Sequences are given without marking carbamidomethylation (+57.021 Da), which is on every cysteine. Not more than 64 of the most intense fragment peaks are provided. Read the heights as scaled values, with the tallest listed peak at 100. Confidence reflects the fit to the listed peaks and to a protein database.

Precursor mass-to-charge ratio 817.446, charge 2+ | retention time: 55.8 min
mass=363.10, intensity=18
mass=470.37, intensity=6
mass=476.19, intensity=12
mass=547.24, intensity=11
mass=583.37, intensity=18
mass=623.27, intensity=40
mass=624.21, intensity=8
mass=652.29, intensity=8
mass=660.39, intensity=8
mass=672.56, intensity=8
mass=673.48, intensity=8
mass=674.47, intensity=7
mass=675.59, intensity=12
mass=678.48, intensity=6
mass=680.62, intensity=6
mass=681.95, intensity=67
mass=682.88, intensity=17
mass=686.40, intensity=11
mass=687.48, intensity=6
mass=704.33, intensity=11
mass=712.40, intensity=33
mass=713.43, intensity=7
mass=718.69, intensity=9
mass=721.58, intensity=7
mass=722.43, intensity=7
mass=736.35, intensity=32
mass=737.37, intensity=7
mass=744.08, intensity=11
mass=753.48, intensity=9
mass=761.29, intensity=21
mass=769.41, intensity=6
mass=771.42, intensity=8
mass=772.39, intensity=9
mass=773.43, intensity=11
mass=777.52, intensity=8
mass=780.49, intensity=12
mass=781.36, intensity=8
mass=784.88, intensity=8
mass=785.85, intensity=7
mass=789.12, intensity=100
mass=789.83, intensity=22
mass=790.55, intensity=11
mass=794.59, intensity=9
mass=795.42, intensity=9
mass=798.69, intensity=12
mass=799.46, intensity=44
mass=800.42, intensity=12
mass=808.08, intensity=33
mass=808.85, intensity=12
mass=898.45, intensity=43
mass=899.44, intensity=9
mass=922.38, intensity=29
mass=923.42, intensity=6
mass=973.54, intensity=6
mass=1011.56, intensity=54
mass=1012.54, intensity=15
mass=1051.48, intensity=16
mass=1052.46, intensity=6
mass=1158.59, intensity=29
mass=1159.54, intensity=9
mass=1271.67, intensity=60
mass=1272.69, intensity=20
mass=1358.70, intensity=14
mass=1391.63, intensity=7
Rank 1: IEKVLEWLFISQE (prob. 0.99)
Modified residues: none
Chemical formula: C78H120N16O22
Calculated mass: 1632.8763 Da
Share of listed intensity explained: 49%
Backbone bonds with an ion: 10 of 12
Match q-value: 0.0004
Stretches of unproven order: I1-E2, K3-V4
Ion assignments:
mass=363.10, intensity=18, assignment=y3
mass=470.37, intensity=6, assignment=b4
mass=476.19, intensity=12, assignment=y4
mass=547.24, intensity=11, assignment=unassigned
mass=583.37, intensity=18, assignment=b5
mass=623.27, intensity=40, assignment=y5
mass=624.21, intensity=8, assignment=y5 iso1
mass=652.29, intensity=8, assignment=unassigned
mass=660.39, intensity=8, assignment=unassigned
mass=672.56, intensity=8, assignment=unassigned
mass=673.48, intensity=8, assignment=unassigned
mass=674.47, intensity=7, assignment=unassigned
mass=675.59, intensity=12, assignment=unassigned
mass=678.48, intensity=6, assignment=unassigned
mass=680.62, intensity=6, assignment=unassigned
mass=681.95, intensity=67, assignment=unassigned
mass=682.88, intensity=17, assignment=unassigned
mass=686.40, intensity=11, assignment=unassigned
mass=687.48, intensity=6, assignment=unassigned
mass=704.33, intensity=11, assignment=unassigned
mass=712.40, intensity=33, assignment=b6
mass=713.43, intensity=7, assignment=b6 iso1
mass=718.69, intensity=9, assignment=unassigned
mass=721.58, intensity=7, assignment=unassigned
mass=722.43, intensity=7, assignment=unassigned
mass=736.35, intensity=32, assignment=y6
mass=737.37, intensity=7, assignment=y6 iso1
mass=744.08, intensity=11, assignment=b12^2
mass=753.48, intensity=9, assignment=unassigned
mass=761.29, intensity=21, assignment=unassigned
mass=769.41, intensity=6, assignment=unassigned
mass=771.42, intensity=8, assignment=unassigned
mass=772.39, intensity=9, assignment=unassigned
mass=773.43, intensity=11, assignment=unassigned
mass=777.52, intensity=8, assignment=unassigned
mass=780.49, intensity=12, assignment=unassigned
mass=781.36, intensity=8, assignment=unassigned
mass=784.88, intensity=8, assignment=unassigned
mass=785.85, intensity=7, assignment=unassigned
mass=789.12, intensity=100, assignment=unassigned
mass=789.83, intensity=22, assignment=unassigned
mass=790.55, intensity=11, assignment=unassigned
mass=794.59, intensity=9, assignment=unassigned
mass=795.42, intensity=9, assignment=unassigned
mass=798.69, intensity=12, assignment=unassigned
mass=799.46, intensity=44, assignment=unassigned
mass=800.42, intensity=12, assignment=unassigned
mass=808.08, intensity=33, assignment=precursor-H2O^2
mass=808.85, intensity=12, assignment=unassigned
mass=898.45, intensity=43, assignment=b7
mass=899.44, intensity=9, assignment=b7 iso1
mass=922.38, intensity=29, assignment=y7
mass=923.42, intensity=6, assignment=y7 iso1
mass=973.54, intensity=6, assignment=unassigned
mass=1011.56, intensity=54, assignment=b8
mass=1012.54, intensity=15, assignment=b8 iso1
mass=1051.48, intensity=16, assignment=y8
mass=1052.46, intensity=6, assignment=y8 iso1
mass=1158.59, intensity=29, assignment=b9
mass=1159.54, intensity=9, assignment=b9 iso1
mass=1271.67, intensity=60, assignment=b10
mass=1272.69, intensity=20, assignment=b10 iso1
mass=1358.70, intensity=14, assignment=b11
mass=1391.63, intensity=7, assignment=y11

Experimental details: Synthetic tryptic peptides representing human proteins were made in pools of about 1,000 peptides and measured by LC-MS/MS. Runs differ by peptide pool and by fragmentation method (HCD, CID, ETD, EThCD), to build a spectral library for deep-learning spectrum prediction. Run on Orbitrap Fusion ETD, fragmented with CID. Fragment tolerance: 0.5 m/z. These are synthetic peptides, not a digest.